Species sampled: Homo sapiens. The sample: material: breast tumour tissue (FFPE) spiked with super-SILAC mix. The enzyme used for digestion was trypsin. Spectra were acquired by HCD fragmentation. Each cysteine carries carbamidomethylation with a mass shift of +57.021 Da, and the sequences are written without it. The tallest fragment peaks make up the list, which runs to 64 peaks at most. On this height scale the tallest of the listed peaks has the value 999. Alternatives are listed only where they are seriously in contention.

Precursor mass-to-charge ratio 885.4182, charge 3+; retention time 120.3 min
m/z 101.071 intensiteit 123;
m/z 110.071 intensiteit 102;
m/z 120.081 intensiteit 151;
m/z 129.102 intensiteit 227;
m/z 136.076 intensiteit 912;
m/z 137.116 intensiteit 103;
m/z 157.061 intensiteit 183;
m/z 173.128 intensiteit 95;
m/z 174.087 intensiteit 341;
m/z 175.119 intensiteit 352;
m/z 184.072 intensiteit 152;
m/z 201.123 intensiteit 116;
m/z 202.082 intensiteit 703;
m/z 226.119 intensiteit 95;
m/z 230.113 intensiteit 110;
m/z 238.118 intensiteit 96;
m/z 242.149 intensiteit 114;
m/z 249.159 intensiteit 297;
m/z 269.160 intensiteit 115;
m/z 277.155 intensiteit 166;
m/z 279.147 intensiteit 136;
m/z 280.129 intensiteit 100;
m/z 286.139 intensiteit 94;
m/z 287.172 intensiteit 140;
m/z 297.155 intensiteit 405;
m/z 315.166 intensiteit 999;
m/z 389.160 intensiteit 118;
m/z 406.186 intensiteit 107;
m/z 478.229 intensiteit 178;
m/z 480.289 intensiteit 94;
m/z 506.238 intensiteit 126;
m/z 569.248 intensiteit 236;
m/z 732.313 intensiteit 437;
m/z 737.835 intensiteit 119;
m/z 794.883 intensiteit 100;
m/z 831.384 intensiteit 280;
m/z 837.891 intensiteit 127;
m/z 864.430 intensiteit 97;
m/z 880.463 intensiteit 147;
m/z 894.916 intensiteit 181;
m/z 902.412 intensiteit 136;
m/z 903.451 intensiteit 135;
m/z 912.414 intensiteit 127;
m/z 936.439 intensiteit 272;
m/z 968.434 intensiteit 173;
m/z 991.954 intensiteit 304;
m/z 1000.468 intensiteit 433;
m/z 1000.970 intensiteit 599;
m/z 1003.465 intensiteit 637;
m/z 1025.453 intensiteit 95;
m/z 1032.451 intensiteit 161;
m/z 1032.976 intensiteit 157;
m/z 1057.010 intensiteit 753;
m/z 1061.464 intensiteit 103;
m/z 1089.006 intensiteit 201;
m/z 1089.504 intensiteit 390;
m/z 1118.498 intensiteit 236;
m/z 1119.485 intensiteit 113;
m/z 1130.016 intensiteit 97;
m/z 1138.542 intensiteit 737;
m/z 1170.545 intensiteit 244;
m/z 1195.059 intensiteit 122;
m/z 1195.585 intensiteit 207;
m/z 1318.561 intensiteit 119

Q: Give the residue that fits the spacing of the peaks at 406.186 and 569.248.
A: Difference 163.062, in line with tyrosine (Y) (residue mass 163.063).

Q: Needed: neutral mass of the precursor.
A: The expression (m/z − 1.00728) × 3 evaluates to 2653.233 Da.

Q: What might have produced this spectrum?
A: NSLYLQM(ox)NSLRAEDTAVYYCAR
Confidence: near certain, 98%

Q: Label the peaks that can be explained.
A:
175.119 y1
406.186 y3
569.248 y4
732.313 y5
831.384 y6
902.412 y7
1003.465 y8
1118.498 y9
1318.561 y11
737.835 y12 2+
837.891 y14 2+
894.916 y15 2+
968.434 y16 2+
1032.451 y17 2+
1089.006 y18 2+
1170.545 y19 2+
202.082 b2
315.166 b3
478.229 b4
389.160 y3-NH3
936.439 y16-CH4SO 2+
1000.468 y17-CH4SO 2+
1057.010 y18-CH4SO 2+
1138.542 y19-CH4SO 2+
184.072 b2-H2O
297.155 b3-H2O
174.087 a2
287.172 a3
173.128 internal-SL-CO
201.123 internal-SL
242.149 internal-LQ
249.159 internal-LY-CO
277.155 internal-LY
101.071 imm(Q)
136.076 imm(Y)
1000.970 y17-CH4SO 2+ 13C
1089.504 y18 2+ 13C

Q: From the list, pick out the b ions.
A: b2, b3 and b4.

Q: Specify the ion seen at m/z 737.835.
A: The peak at m/z 737.835 is assigned to y12 2+, which represents the last 12 residues (RAEDTAVYYCAR), charge 2+.